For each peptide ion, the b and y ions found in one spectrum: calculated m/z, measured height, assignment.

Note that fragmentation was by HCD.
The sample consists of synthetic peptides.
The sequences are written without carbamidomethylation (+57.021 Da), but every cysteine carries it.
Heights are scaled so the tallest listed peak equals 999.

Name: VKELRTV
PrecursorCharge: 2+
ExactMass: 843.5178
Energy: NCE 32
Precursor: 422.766
msms:
  118.086: 10  # y1
  219.134: 20  # y2
  228.171: 40  # b2
  357.213: 20  # b3
  373.232: 280  # y6++
  375.235: 30  # y3
  488.319: 300  # y4
  617.362: 999  # y5
  745.457: 230  # y6

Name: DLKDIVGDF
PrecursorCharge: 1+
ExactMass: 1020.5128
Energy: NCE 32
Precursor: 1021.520
msms:
  229.118: 160  # b2
  357.213: 300  # b3
  437.203: 40  # y4
  472.240: 999  # b4
  585.324: 430  # b5
  684.393: 180  # b6
  741.414: 40  # b7
  793.409: 90  # y7
  856.441: 50  # b8

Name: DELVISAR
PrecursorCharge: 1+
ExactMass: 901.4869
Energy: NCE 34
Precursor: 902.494
msms:
  175.119: 430  # y1
  245.077: 360  # b2
  246.156: 90  # y2
  333.188: 100  # y3
  358.161: 999  # b3
  446.272: 70  # y4
  457.229: 629  # b4
  545.341: 30  # y5
  570.313: 70  # b5
  657.345: 30  # b6
  658.425: 310  # y6
  787.467: 679  # y7

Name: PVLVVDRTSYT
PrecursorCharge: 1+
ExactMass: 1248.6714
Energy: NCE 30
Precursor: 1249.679
msms:
  197.128: 120  # b2
  310.213: 250  # b3
  409.281: 300  # b4
  508.349: 140  # b5
  623.376: 90  # b6
  627.310: 999  # y5
  779.477: 210  # b7
  880.525: 60  # b8
  967.557: 60  # b9
  1130.620: 250  # b10

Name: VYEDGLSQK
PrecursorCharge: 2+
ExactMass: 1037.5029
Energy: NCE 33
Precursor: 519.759
msms:
  147.113: 162  # y1
  263.139: 243  # b2
  275.171: 135  # y2
  362.203: 472  # y3
  392.182: 13  # b3
  470.225: 27  # y8++
  475.287: 54  # y4
  532.309: 391  # y5
  647.336: 459  # y6
  764.346: 13  # b7
  776.378: 999  # y7
  939.442: 513  # y8

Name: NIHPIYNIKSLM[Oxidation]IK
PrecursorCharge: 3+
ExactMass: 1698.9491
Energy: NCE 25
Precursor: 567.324
msms:
  147.113: 10  # y1
  228.134: 60  # b2
  365.193: 250  # b3
  368.225: 30  # y6++
  563.320: 40  # y9++
  575.330: 20  # b5
  607.348: 120  # y5
  619.862: 20  # y10++
  668.389: 999  # y11++
  735.443: 70  # y6
  736.918: 490  # y12++
  738.393: 20  # b6
  777.429: 20  # b13++
  848.527: 20  # y7
  852.436: 50  # b7
  965.520: 60  # b8
  1238.718: 20  # y10

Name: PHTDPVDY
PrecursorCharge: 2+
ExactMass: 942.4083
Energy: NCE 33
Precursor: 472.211
msms:
  182.081: 869  # y1
  226.100: 40  # b4++
  235.119: 799  # b2
  274.627: 50  # b5++
  297.108: 529  # y2
  336.167: 100  # b3
  381.674: 10  # b7++
  451.194: 999  # b4
  493.229: 20  # y4
  548.246: 430  # b5
  647.315: 190  # b6
  762.342: 200  # b7